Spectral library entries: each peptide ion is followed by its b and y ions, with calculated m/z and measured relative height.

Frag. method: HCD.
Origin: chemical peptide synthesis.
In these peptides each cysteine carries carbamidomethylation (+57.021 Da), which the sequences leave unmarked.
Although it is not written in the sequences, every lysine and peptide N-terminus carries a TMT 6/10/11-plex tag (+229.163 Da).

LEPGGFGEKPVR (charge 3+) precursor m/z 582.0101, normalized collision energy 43
<pre>
    175.119;77 = y1
    274.187;3 = y2
    343.254;62 = b1
    364.753;29 = y4^2
    371.240;37 = y3
    429.274;2 = y5^2
    457.785;6 = y6^2
    472.297;100 = b2
    531.319;4 = y7^2
    559.830;6 = y8^2
    569.350;3 = b3
    588.340;8 = y9^2
    626.371;9 = b4
    636.867;81 = y10^2
    683.393;30 = b5
    687.395;15 = b9^2
    701.388;12 = y11^2
    728.498;8 = y4
    735.922;1 = b10^2
    785.456;6 = b11^2
    830.461;4 = b6
    887.482;5 = b7
    914.562;5 = y6
    1016.525;7 = b8
    1061.630;2 = y7
    1175.673;7 = y9
    1272.726;17 = y10
    1401.769;1 = y11
</pre>

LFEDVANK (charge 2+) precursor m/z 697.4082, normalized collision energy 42
<pre>
    343.254;70 = b1
    376.276;44 = y1
    490.319;57 = y2
    561.356;41 = y3
    619.365;21 = b3
    660.424;33 = y4
    734.392;100 = b4
    775.451;14 = y5
    833.461;22 = b5
    904.494;23 = y6
    1018.541;7 = b7
    1051.562;13 = y7
</pre>

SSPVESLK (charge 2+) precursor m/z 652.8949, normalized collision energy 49
<pre>
    317.202;100 = b1
    376.276;75 = y1
    404.234;80 = b2
    489.360;19 = y2
    501.287;9 = b3
    576.392;26 = y3
    600.355;15 = b4
    705.434;12 = y4
    729.398;20 = b5
    804.503;5 = y5
    816.430;6 = b6
</pre>

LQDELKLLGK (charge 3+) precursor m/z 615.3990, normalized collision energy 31
<pre>
    343.254;16 = b1
    376.276;30 = y1
    433.297;37 = y2
    471.313;8 = b2
    508.865;15 = y5^2
    546.381;25 = y3
    565.407;27 = y6^2
    586.340;63 = b3
    593.366;39 = b6^2
    629.929;100 = y7^2
    649.908;43 = b7^2
    659.465;21 = y4
    687.442;21 = y8^2
    706.450;35 = b8^2
    715.382;17 = b4
    751.471;49 = y9^2
    828.466;6 = b5
</pre>